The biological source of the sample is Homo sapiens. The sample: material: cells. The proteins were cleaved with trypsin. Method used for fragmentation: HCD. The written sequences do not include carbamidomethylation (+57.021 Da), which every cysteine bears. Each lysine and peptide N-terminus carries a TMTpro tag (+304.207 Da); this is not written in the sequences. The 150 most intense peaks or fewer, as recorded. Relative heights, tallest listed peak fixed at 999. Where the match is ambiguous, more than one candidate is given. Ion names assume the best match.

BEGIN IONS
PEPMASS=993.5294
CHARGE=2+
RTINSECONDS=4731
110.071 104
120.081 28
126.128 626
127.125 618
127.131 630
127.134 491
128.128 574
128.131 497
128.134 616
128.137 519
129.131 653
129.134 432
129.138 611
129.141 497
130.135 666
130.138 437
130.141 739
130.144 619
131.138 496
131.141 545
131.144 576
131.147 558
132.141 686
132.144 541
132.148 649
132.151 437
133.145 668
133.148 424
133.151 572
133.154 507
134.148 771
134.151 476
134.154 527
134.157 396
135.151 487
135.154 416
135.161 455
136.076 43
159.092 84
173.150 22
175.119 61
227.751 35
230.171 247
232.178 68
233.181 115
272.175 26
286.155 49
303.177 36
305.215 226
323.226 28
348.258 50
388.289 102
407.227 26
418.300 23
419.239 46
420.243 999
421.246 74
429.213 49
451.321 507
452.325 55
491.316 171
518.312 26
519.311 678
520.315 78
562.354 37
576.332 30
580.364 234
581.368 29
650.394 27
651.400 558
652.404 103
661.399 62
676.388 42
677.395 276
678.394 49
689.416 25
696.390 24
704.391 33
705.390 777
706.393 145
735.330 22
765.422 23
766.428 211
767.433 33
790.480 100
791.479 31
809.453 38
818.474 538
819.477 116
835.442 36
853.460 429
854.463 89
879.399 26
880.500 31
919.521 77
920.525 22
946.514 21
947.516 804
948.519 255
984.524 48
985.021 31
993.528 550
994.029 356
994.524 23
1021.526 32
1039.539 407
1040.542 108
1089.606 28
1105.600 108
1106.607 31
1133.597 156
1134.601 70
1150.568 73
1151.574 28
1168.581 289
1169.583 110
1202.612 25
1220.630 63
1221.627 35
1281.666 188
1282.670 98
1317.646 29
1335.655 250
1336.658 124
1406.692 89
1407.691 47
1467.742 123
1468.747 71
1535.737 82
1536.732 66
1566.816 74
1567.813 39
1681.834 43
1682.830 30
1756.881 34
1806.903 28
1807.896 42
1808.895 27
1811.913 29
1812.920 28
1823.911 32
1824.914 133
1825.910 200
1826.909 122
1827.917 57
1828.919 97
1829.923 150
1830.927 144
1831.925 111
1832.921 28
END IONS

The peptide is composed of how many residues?
Its length is 11 residues.

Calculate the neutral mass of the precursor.
M = (m/z − 1.00728) × 2 = 1985.044 Da.

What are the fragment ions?
tag reporter (126.128) | tag reporter (127.125) | tag reporter (127.131) | tag reporter (127.134) | tag reporter (128.128) | tag reporter (128.131) | tag reporter (128.134) | tag reporter (128.137) | tag reporter (129.131) | tag reporter (129.134) | tag reporter (129.138) | tag reporter (129.141) | tag reporter (130.135) | tag reporter (130.138) | tag reporter (130.141) | tag reporter (130.144) | tag reporter (131.138) | tag reporter (131.141) | tag reporter (131.144) | tag reporter (131.147) | tag reporter (132.141) | tag reporter (132.144) | tag reporter (132.148) | tag reporter (132.151) | tag reporter (133.145) | tag reporter (133.148) | tag reporter (133.151) | tag reporter (133.154) | tag reporter (134.148) | tag reporter (134.151) | tag reporter (134.154) | tag reporter (134.157) | tag reporter (135.151) | tag reporter (135.154) | tag reporter (135.161) | Imm-W (159.092) | int(VW) (286.155) | tag ion (305.215) | b1 (420.243) | b1 M+1 (421.246) | int(WLE) (429.213) | y1 (451.321) | y1 M+1 (452.325) | a2 (491.316) | b2 (519.311) | b2 M+1 (520.315) | y2-H2O (562.354) | y2 (580.364) | y2 M+1 (581.368) | y3 (651.400) | y3 M+1 (652.404) | a3 (677.395) | a3 M+1 (678.394) | b3 (705.390) | b3 M+1 (706.393) | y4 (766.428) | y4 M+1 (767.433) | a4 (790.480) | a4 M+1 (791.479) | b4 (818.474) | b4 M+1 (819.477) | y5-H2O (835.442) | y5 (853.460) | y5 M+1 (854.463) | a5 (919.521) | a5 M+1 (920.525) | b5 (947.516) | b5 M+1 (948.519) | parent-H2O++ (984.524) | parent-H2O++ M+1 (985.021) | parent++ (993.528) | parent++ M+1 (994.029) | parent++ M+2 (994.524) | y6-H2O (1021.526) | y6 (1039.539) | y6 M+1 (1040.542) | a6 (1105.600) | a6 M+1 (1106.607) | b6 (1133.597) | b6 M+1 (1134.601) | y7-H2O (1150.568) | y7-H2O M+1 (1151.574) | y7 (1168.581) | y7 M+1 (1169.583) | b7-H2O (1202.612) | b7 (1220.630) | b7 M+1 (1221.627) | y8 (1281.666) | y8 M+1 (1282.670) | b8-H2O (1317.646) | b8 (1335.655) | b8 M+1 (1336.658) | b9 (1406.692) | b9 M+1 (1407.691) | y9 (1467.742) | y9 M+1 (1468.747) | b10 (1535.737) | b10 M+1 (1536.732) | y10 (1566.816) | y10 M+1 (1567.813)

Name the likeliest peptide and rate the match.
  DVWLEWSDAEK [99%]

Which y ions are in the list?
y1, y2, y3, y4, y5, y6, y7, y8, y9 and y10.

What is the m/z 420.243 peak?
m/z 420.243 is labelled b1, which refers to the first residue (D), charge 1+.

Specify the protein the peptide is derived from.
ATP-dependent RNA helicase DHX29 (DHX29, Q7Z478), residues 464 to 474.

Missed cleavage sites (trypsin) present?
None present.